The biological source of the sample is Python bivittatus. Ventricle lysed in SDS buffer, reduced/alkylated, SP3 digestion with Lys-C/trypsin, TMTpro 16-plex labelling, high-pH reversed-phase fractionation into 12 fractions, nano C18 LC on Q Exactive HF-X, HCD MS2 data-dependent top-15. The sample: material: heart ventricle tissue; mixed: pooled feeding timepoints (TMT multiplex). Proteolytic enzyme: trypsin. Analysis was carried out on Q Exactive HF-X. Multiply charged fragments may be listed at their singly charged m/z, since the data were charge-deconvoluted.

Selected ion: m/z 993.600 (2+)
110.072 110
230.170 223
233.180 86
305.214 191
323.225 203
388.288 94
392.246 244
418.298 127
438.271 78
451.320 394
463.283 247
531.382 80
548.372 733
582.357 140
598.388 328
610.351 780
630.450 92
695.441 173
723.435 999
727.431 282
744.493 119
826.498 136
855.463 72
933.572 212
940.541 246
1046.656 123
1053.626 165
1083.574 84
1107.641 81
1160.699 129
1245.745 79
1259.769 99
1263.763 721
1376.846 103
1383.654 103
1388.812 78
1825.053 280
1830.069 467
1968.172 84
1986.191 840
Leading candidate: (+304.21)-SAFLPLLNVEFK(+304.21) (99%)
Source protein: DENN domain-containing protein 4C isoform X1 (DENND4C, A0A9F5MWF9)
Protein's organism: Python bivittatus
Observed mass: 1985.185 Da
Residues whose order the peaks leave open: P5-L6
Assignments:
cleaved tag: 305.214
b1+: 392.246
internal PLLN: 438.271
y1+: 451.320
b2+: 463.283
a3+: 582.357
y2+: 598.388
b3+: 610.351
a4+: 695.441
b4+: 723.435
y3+: 727.431
y4+: 826.498
b6+: 933.572
y5+: 940.541
b7+: 1046.656
y6+: 1053.626
b8+: 1160.699
y8-H2O+: 1245.745
b9+: 1259.769
y8+: 1263.763
y9+: 1376.846
b10+: 1388.812
p+: 1986.191